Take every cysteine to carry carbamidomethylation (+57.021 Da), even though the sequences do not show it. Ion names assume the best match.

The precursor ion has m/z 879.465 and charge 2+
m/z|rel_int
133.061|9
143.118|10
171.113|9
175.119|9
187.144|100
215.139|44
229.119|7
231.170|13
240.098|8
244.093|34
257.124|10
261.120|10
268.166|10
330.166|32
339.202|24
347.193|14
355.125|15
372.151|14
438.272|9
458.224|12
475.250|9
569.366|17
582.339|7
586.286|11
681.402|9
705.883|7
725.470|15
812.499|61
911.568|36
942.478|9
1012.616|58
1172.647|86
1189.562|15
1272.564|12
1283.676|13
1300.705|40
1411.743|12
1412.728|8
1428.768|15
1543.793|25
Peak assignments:
m/z 231.170: y2
m/z 569.366: y6
m/z 725.470: y7
m/z 812.499: y8
m/z 911.568: y9
m/z 1012.616: y10
m/z 1172.647: y11
m/z 1300.705: y12
m/z 1428.768: y13
m/z 1543.793: y14
m/z 215.139: b2
m/z 330.166: b3
m/z 458.224: b4
m/z 586.286: b5
m/z 1189.562: b10
m/z 1283.676: y12-NH3
m/z 1411.743: y13-NH3
m/z 705.883: y13-H2O²⁺
m/z 187.144: a2
m/z 143.118: int GL-CO
m/z 171.113: int GL
m/z 229.119: int LD
m/z 244.093: int DQ
m/z 257.124: int QQ
m/z 268.166: int PGL
m/z 339.202: int PGLA
m/z 372.151: int DQQ
m/z 438.272: int PGLAV
Candidate: TLDQQCTVSRPGLAVI
Confidence: secure
Other possibilities: none found
Theoretical neutral mass: 1756.9142 Da | Share of listed intensity explained: 86% | Backbone bonds with an ion: 10 of 15 | Species: Homo sapiens | Measured neutral mass: 1756.915 Da | Stretches of unproven order: T1-L2, P11-A14, V15-I16

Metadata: The sample material stems from Homo sapiens. Recorded for this sample: clinical group: histologically normal; time: adult; material: monocytes; extract: basic reversed-phase peptide fractionation; method: basic reversed-phase fractionation, LTQ Orbitrap Elite; fraction: 12. Fragmentation type: HCD.